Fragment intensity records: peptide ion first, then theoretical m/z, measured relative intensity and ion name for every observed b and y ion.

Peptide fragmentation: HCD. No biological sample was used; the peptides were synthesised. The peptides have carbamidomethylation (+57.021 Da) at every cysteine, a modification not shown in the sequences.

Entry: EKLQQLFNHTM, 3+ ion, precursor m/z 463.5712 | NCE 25
150.058|60 [y1]
251.106|50 [y2]
258.145|30 [b2]
314.177|40 [b5^2]
325.142|140 [y5^2]
370.719|20 [b6^2]
371.229|20 [b3]
381.684|50 [y6^2]
388.165|170 [y3]
445.713|20 [y7^2]
499.287|70 [b4]
502.208|400 [y4]
620.328|10 [b10^2]
627.346|150 [b5]
630.332|40 [y10^2]
649.276|1000 [y5]
740.430|50 [b6]
762.360|230 [y6]
890.419|30 [y7]

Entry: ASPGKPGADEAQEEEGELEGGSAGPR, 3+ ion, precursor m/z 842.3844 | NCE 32
159.076|110 [b2]
175.119|20 [y1]
272.172|60 [y2]
313.151|20 [b4]
329.193|130 [y3]
400.230|90 [y4]
422.220|20 [y9^2]
441.246|20 [b5]
455.717|10 [b10^2]
487.262|80 [y5]
544.284|180 [y6]
555.265|30 [b12^2]
601.305|1000 [y7]
619.786|40 [b13^2]
666.357|10 [b8]
684.307|30 [b14^2]
730.348|850 [y8]
748.829|70 [b15^2]
777.339|30 [b16^2]
841.861|30 [b17^2]
843.432|640 [y9]
910.427|50 [b10]
972.474|160 [y10]
981.464|90 [b11]
1029.496|610 [y11]
1042.954|50 [y21^2]
1109.522|80 [b12]
1158.539|300 [y12]
1176.017|20 [b25^2]
1184.038|70 [y24^2]
1238.565|40 [b13]
1287.581|160 [y13]
1367.607|40 [b14]
1416.624|110 [y14]
1496.650|20 [b15]
1544.682|20 [y15]

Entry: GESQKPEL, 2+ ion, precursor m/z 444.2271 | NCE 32
132.102|359 [y1]
187.071|812 [b2]
261.145|78 [y2]
274.103|62 [b3]
351.195|78 [y6^2]
358.197|1000 [y3]
486.292|703 [y4]
614.351|78 [y5]
701.383|609 [y6]
756.352|78 [b7]

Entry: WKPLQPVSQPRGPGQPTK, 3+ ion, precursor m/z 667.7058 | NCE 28
147.113|10 [y1]
315.182|90 [b2]
345.213|40 [y3]
674.870|240 [y13^2]
738.900|70 [y14^2]
795.442|40 [y15^2]
828.952|10 [b15^2]
843.968|1000 [y16^2]
937.521|30 [y9]
1152.612|20 [y11]
1348.733|90 [y13]

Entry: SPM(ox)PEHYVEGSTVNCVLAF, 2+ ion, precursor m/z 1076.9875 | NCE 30
166.086|190 [y1]
237.123|240 [y2]
332.127|70 [b3]
350.207|90 [y3]
449.276|50 [y4]
543.732|100 [b9^2]
572.242|70 [b10^2]
615.758|80 [b11^2]
666.282|180 [b12^2]
695.282|130 [b6]
715.816|220 [b13^2]
772.838|530 [b14^2]
852.853|1000 [b15^2]
858.345|230 [b7]
902.387|160 [b16^2]
957.413|480 [b8]
958.930|70 [b17^2]
1086.456|420 [b9]
1143.478|170 [b10]
1230.510|240 [b11]
1331.557|210 [b12]
1430.626|300 [b13]
1544.669|140 [b14]